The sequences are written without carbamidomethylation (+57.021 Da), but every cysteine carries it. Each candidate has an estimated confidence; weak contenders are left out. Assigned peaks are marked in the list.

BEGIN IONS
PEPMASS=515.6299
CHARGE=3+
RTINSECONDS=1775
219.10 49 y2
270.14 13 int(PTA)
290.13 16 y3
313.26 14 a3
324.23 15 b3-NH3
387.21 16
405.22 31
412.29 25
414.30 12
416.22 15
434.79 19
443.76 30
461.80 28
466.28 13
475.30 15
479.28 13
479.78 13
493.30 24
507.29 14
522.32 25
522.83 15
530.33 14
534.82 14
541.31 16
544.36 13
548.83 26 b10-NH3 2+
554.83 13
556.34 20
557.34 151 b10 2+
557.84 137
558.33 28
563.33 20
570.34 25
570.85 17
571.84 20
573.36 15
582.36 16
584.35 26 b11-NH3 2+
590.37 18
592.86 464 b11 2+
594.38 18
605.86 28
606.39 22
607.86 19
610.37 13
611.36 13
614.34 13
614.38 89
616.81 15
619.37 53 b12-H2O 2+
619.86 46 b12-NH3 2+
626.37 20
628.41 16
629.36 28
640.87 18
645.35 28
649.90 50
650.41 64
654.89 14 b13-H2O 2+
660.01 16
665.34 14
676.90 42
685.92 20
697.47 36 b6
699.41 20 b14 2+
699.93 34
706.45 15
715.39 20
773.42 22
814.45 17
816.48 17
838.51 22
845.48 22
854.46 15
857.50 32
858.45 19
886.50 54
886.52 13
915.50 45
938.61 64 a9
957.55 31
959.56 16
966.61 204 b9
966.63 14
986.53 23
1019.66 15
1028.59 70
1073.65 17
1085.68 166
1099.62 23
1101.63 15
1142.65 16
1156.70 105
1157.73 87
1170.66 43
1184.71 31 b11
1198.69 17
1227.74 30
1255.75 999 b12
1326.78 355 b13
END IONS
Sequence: KVITVRPTAFAAAAE
Confidence: 0.98
Alternative assignments: nothing close
Mods: none | Monoisotopic mass: 1543.8722 Da | Mass error: -2.8 ppm | Share of listed intensity explained: 53% | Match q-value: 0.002 | Protein's organism: Caulobacter vibrioides | Peptide ends: one end was not made by the enzyme | Order not fixed by the main ion series: K1-R6, P7-A9

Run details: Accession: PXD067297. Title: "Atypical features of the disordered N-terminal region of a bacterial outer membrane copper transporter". Sample from Caulobacter vibrioides NA1000. Experimental condition: strain: NA1000; medium: PYE. The proteins had been digested by trypsin. Spectra were acquired on timsTOF Pro.